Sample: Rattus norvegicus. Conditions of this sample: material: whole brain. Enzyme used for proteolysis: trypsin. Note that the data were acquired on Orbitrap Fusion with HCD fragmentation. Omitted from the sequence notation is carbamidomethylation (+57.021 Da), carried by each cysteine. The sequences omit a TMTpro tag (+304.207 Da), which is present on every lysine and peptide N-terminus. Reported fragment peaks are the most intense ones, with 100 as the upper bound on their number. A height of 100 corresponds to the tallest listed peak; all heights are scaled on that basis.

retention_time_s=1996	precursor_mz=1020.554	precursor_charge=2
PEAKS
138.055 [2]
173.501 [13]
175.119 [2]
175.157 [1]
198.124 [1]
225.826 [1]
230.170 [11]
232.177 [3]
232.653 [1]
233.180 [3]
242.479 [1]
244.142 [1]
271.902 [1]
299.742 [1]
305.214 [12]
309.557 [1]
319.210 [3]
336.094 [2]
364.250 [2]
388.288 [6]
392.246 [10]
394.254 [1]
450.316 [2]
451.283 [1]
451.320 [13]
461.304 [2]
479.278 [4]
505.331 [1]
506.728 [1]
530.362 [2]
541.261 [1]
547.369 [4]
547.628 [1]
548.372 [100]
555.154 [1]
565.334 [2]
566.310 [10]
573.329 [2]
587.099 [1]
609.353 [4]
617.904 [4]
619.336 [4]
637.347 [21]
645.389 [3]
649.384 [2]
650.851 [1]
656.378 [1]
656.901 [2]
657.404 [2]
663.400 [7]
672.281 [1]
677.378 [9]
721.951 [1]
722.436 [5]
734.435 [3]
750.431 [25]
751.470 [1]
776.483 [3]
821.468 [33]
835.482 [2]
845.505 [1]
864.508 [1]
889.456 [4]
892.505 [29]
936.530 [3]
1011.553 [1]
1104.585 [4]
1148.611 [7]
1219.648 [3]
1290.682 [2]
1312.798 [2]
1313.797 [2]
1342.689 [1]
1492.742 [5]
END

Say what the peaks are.
y1 = 451.320 | y2 = 548.372 | y3 = 663.400 | y4 = 734.435 | y5 = 835.482 | y6 = 936.530 | y8 = 1148.611 | y9 = 1219.648 | y10 = 1290.682 | b1 = 392.246 | b2 = 479.278 | b3 = 566.310 | b4 = 637.347 | b5 = 750.431 | b6 = 821.468 | b7 = 892.505 | b9 = 1104.585 | b13 = 1492.742 | y2-H2O = 530.362 | y3-H2O = 645.389 | b4-H2O = 619.336 | a1 = 364.250 | a2 = 451.283 | a4 = 609.353 | a5 = 722.436 | a7 = 864.508 | prec-H2O²⁺ = 1011.553 | whole tag = 305.214

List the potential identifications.
SSSALAAPDTTADPK [secure]

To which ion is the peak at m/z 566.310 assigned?
m/z 566.310 is identified as b3, representing the first 3 residues (SSS), charge 1+.

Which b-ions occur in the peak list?
b1, b2, b3, b4, b5, b6, b7, b9 and b13.

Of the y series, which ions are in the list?
y1, y2, y3, y4, y5, y6, y8, y9 and y10.